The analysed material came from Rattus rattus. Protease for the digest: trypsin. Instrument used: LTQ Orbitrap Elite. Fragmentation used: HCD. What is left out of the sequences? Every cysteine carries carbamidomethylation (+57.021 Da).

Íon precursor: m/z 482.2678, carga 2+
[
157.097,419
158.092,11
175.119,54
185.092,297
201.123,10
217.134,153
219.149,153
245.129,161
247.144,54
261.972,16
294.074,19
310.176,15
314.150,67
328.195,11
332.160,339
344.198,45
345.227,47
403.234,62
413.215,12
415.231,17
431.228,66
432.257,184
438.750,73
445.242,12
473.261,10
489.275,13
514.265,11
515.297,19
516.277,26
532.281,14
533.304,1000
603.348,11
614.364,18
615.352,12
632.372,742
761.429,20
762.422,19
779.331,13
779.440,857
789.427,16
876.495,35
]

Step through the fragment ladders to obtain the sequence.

Precursor m/z = 482.2678, charge = 2+, neutral mass = 962.521 Da.

y series from the C-terminal end, starting value H2O + H+ (19.018):
y1 175.119: +156.101 = R
y3 432.257: +257.138 = perhaps E + K, or R + T (order unknown)
y5 632.372: +200.115 = perhaps L/I + S, or T + V (order unknown)
y6 779.440: +147.068 = F
y7 876.495: +97.055 = P
Intact peptide (MH+) less the final y ion: 87.03 = S

Start at 1.007 (a proton) and follow the b series from the N-terminus:
b2 185.092: +184.085 = perhaps P + S (order unknown)
b3 332.160: +147.068 = F
b4 445.242: +113.082 = L/I
b5 532.281: +87.039 = S
Last b ion to whole peptide (MH+, less water): 413.24 = a stretch that the mass alone does not identify

The steps fix SPFLS[257.138 Da]R, where a mass stands for residues that they leave open. Any L could be I.

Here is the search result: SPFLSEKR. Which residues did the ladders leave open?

Gap 257.138 -> EK (257.138)
Total: 962.519 Da calculated, 962.521 Da from the precursor.

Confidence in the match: very high, 99%
Fragment ions:
157.097: a2
158.092: y1-NH3
175.119: y1
185.092: b2
201.123: int. LS
217.134: int. PF-CO
245.129: int. PF
314.150: b3-H2O
332.160: b3
415.231: y3-NH3
432.257: y3
438.750: y7 2+
445.242: b4
473.261: p-H2O 2+
514.265: b5-H2O
532.281: b5
614.364: y5-H2O
615.352: y5-NH3
632.372: y5
761.429: y6-H2O
762.422: y6-NH3
779.440: y6
876.495: y7